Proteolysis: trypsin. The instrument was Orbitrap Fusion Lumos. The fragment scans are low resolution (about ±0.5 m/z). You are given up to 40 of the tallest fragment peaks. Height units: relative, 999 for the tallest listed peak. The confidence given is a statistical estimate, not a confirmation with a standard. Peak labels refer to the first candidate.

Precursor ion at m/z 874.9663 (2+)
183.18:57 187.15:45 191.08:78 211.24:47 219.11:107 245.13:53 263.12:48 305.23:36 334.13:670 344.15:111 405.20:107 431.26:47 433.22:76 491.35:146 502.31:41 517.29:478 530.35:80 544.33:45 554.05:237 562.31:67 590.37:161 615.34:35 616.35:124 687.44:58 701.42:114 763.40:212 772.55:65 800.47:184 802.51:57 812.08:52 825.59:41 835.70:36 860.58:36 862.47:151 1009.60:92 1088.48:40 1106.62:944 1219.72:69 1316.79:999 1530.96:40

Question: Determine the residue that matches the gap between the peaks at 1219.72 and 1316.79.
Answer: The gap is 97.07, which matches proline (P), residue mass 97.05.

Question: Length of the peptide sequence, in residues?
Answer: Number of residues: 16.

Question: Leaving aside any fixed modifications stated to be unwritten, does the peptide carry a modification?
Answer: No modifications to list.

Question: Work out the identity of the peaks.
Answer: y3 305.23; y5 517.29; y6 616.35; y7 763.40; y8 862.47; y9 1009.60; y10 1106.62; y10(2+) 554.05; y11 1219.72; y12 1316.79; y14 1530.96; b2 219.11; b3 334.13; b4 433.22; b5 530.35; y10-18 1088.48; a2 191.08; a4 405.20; a5 502.31; a6 615.34

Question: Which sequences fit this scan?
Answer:
1. AFDVPIPFVFVPDGTK [confident, 99%]

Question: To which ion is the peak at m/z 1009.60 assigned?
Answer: The peak at m/z 1009.60 is assigned to y9, which represents the last 9 residues (FVFVPDGTK), charge 1+.

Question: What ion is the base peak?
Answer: m/z 1316.79 represents y12, namely the last 12 residues (PIPFVFVPDGTK), charge 1+.

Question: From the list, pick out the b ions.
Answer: b2, b3, b4 and b5.

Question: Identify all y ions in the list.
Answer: y3, y5, y6, y7, y8, y9, y10, y11, y12 and y14.